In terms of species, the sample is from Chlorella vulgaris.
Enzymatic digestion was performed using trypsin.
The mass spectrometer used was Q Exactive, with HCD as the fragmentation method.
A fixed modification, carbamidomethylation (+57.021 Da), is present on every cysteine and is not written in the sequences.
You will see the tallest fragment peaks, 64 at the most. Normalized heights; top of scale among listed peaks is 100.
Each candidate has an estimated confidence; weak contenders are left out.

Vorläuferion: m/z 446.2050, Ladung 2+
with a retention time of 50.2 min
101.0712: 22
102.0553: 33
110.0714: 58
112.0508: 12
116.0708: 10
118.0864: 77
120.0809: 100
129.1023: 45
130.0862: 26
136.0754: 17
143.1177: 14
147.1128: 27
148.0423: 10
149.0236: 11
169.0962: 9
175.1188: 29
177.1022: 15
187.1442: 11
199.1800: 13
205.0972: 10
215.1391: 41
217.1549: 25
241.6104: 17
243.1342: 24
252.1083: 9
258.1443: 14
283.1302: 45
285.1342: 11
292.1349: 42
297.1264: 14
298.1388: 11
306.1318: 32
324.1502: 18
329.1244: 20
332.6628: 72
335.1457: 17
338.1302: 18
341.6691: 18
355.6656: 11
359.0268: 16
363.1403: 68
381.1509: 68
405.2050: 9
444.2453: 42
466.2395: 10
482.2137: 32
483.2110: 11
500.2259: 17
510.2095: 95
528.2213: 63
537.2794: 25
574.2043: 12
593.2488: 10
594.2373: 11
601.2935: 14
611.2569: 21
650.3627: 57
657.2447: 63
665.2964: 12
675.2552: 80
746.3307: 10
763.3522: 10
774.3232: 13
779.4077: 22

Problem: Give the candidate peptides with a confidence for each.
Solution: ENHFM(+15.99)VV, 0.90

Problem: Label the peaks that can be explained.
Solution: [(102.0553, "a(1)"), (110.0714, "Imm-H"), (118.0864, "y(1)"), (120.0809, "Imm-F"), (217.1549, "y(2)"), (252.1083, "int NH"), (285.1342, "int HF"), (329.1244, "b(5)-H2O^2"), (338.1302, "b(5)^2"), (363.1403, "b(3)-H2O"), (381.1509, "b(3)"), (500.2259, "a(4)"), (510.2095, "b(4)-H2O"), (528.2213, "b(4)"), (611.2569, "b(5)-CH4SO"), (657.2447, "b(5)-H2O"), (675.2552, "b(5)"), (746.3307, "a(6)"), (774.3232, "b(6)")]

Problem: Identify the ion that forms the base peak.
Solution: m/z 120.0809 is Imm-F: the immonium ion of phenylalanine.

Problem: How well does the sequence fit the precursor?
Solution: Referenced to the computed m/z of 446.2051, the error is -0.2 ppm.